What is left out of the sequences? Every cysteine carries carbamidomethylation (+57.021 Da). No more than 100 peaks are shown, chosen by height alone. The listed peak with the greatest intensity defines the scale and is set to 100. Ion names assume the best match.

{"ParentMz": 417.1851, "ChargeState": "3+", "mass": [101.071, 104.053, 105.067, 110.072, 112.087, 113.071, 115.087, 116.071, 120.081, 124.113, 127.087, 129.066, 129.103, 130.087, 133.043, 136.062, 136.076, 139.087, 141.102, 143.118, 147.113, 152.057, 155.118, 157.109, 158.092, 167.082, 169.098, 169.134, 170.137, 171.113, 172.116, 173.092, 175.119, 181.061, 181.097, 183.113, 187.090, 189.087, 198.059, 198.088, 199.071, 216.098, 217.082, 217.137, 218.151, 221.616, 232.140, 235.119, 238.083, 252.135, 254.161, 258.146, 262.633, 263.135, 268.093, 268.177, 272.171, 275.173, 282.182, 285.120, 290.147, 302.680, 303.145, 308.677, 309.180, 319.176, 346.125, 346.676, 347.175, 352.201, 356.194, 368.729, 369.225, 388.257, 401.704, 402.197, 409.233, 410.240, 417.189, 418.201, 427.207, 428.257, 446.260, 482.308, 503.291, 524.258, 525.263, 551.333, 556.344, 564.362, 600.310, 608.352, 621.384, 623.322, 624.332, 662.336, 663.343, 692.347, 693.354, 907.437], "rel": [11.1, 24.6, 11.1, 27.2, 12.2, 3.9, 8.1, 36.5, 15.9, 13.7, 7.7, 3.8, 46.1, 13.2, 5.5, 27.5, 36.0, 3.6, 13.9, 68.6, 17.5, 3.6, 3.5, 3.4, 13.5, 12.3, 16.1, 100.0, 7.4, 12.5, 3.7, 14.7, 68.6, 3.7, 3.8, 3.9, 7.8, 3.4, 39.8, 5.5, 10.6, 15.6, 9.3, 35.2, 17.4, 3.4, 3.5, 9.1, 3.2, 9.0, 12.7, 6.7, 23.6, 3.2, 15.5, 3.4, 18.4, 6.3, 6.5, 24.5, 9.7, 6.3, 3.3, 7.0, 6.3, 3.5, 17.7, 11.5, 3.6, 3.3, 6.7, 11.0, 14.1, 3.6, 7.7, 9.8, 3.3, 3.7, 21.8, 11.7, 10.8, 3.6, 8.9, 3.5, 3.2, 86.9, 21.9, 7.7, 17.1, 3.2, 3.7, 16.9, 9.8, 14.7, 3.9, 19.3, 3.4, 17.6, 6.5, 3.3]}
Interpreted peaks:
101.071: imm. Q
104.053: imm. M
110.072: imm. H
112.087: imm. R-NH3
157.109: y1-H2O
158.092: y1-NH3
175.119: y1
217.137: a2
262.633: y4++
263.135: y4++ iso1
290.147: y2
346.676: y6-H3PO4++
347.175: y6-H3PO4++ iso1
417.189: prec+++
427.207: y3
524.258: y4
525.263: y4 iso1
623.322: y5
624.332: y5 iso1
692.347: y6-H3PO4
693.354: y6-H3PO4 iso1
907.437: y8-H3PO4
Best match: LMSQS(ph)VPHDR, probability 95%
PTMs: phosphorylation on S5
Calculated mass: 1248.5322 Da
Precursor mass error: +1.0 ppm
Intensity explained: 31%
Bond coverage: 5 of 9
Neutral mass: 1248.533 Da
Order not shown by the fragments: L1-S5

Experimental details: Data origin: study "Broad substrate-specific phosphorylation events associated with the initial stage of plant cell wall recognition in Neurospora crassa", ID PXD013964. Species sampled: Neurospora crassa. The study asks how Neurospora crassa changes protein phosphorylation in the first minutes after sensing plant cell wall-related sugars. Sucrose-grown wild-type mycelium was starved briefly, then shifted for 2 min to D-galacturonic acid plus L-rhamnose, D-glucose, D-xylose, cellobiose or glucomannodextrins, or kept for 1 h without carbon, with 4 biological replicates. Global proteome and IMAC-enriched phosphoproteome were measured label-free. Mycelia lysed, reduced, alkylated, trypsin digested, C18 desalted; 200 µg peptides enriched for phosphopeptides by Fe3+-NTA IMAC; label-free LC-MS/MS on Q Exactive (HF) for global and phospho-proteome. Sample details: strain: FGSC 2489; genotype: wild type; medium: Vogel's salts, pre-grown on 2% sucrose; treatment: no carbon; time: 1 hour; extract: IMAC phosphopeptide enrichment.